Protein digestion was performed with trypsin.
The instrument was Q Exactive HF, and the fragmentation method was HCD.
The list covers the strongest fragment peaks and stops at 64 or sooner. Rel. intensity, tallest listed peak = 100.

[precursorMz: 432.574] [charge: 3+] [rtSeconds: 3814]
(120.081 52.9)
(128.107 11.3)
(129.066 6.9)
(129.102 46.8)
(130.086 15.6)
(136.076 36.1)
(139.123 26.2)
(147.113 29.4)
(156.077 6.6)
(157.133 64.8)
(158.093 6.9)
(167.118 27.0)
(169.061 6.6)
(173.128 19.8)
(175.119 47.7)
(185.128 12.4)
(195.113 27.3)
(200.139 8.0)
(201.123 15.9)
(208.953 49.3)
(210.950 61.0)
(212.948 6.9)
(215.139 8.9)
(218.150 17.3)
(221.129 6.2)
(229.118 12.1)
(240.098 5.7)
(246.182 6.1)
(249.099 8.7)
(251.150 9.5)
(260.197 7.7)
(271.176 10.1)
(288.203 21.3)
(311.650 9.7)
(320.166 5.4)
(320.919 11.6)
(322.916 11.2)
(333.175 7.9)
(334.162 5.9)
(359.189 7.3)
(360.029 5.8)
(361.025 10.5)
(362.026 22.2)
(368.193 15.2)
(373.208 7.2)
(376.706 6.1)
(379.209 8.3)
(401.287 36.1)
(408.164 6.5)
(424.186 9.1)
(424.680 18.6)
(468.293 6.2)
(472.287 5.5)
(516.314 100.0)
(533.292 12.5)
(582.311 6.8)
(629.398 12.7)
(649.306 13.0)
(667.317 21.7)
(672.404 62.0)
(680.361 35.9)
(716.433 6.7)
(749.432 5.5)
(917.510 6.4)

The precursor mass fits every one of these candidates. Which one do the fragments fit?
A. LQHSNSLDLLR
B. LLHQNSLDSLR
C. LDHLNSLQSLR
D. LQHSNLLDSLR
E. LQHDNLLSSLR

Result: A, LQHSNSLDLLR. b and y ions with a match: 10 for A, 2 for B, 3 for C, 5 for D and 4 for E.

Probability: 99%
Fragment matches: 158.093 y1-NH3, 175.119 y1, 271.176 y2-NH3, 288.203 y2, 334.162 b6²⁺, 379.209 b3, 401.287 y3, 516.314 y4, 629.398 y5, 649.306 b6-H2O, 667.317 b6, 716.433 y6, 917.510 y8